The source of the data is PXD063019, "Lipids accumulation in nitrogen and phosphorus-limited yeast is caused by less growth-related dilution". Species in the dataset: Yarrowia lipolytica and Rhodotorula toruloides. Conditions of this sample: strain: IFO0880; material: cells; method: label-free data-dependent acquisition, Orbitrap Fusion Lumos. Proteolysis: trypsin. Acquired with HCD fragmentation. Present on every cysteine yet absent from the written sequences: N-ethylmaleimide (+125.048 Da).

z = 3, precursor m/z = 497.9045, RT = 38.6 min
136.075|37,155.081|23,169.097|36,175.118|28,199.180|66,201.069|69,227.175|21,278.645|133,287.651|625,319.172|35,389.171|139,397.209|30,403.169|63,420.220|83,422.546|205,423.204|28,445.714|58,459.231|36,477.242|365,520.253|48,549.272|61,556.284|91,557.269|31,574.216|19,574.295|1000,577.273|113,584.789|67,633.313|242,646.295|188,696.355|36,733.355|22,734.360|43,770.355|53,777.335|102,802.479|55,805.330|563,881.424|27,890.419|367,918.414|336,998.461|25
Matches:
- YRAEGCLPGTSGR (very high, 99%)
Mods: only the fixed ones
Theoretical neutral mass: 1490.6936 Da
Precursor error: -1.3 ppm
Share of listed intensity explained: 73%
Backbone bonds with an ion: 8 of 12
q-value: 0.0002
Measured neutral mass: 1490.692 Da
Ion assignments: 175.118 y(1); 319.172 y(3); 420.220 y(4); 477.242 y(5); 574.295 y(6); 287.651 y(6)(2+); 520.253 b(4); 577.273 b(5); 805.330 b(6); 403.169 b(6)(2+); 918.414 b(7); 459.231 y(5)-H2O; 556.284 y(6)-H2O; 557.269 y(6)-NH3; 278.645 y(6)-H2O(2+); 777.335 a(6); 890.419 a(7); 155.081 int(PG); 136.075 Imm-Y